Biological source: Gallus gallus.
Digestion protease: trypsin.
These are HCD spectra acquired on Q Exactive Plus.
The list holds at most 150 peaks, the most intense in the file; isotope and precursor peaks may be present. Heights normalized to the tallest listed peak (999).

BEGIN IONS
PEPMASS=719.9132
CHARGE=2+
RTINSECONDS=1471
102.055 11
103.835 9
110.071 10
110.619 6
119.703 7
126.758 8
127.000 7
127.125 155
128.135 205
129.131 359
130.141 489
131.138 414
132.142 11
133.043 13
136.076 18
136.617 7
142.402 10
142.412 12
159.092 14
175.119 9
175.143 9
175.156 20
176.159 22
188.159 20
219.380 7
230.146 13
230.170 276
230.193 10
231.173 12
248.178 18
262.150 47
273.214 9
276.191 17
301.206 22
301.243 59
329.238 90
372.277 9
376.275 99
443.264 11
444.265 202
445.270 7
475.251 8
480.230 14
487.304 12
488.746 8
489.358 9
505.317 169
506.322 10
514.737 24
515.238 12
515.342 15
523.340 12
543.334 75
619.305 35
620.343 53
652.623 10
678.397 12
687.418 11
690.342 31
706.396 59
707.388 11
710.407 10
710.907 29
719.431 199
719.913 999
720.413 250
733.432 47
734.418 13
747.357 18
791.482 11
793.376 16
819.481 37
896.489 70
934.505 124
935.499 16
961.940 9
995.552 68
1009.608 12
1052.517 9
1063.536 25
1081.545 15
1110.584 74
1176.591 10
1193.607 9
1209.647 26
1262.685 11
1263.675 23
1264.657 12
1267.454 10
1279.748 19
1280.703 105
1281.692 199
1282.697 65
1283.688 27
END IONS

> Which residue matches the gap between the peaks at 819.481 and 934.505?
The two peaks differ by 115.024; this matches asparagine (N) with deamidation, residue mass 115.027.

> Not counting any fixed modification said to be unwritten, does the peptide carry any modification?
Yes, a TMT 6/10/11-plex tag on the N-terminus, deamidation on N6 and a TMT 6/10/11-plex tag on K8.

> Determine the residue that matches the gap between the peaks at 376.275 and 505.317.
gap=129.042; residue=glutamate (E); residue mass=129.043

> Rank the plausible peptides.
[TMT6plex]-VDVYLN[Deamidated]EK[TMT6plex] [99%]

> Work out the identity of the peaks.
102.06 = E immonium, 127.13 = tag reporter, 128.14 = tag reporter, 129.13 = tag reporter, 130.14 = tag reporter, 131.14 = tag reporter, 132.14 = tag reporter iso1, 136.08 = Y immonium, 230.17 = intact tag, 231.17 = intact tag iso1, 301.24 = a1, 329.24 = b1, 376.28 = y1, 444.27 = b2, 445.27 = b2 iso1, 487.30 = y2-H2O, 505.32 = y2, 506.32 = y2 iso1, 515.34 = a3, 543.33 = b3, 620.34 = y3, 678.40 = a4, 706.40 = b4, 710.91 = precursor-H2O++, 719.91 = precursor++, 720.41 = precursor++ iso1, 733.43 = y4, 791.48 = a5, 819.48 = b5, 896.49 = y5, 934.51 = b6, 995.55 = y6, 1110.58 = y7

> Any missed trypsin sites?
No.

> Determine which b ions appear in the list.
b1, b2, b3, b4, b5 and b6.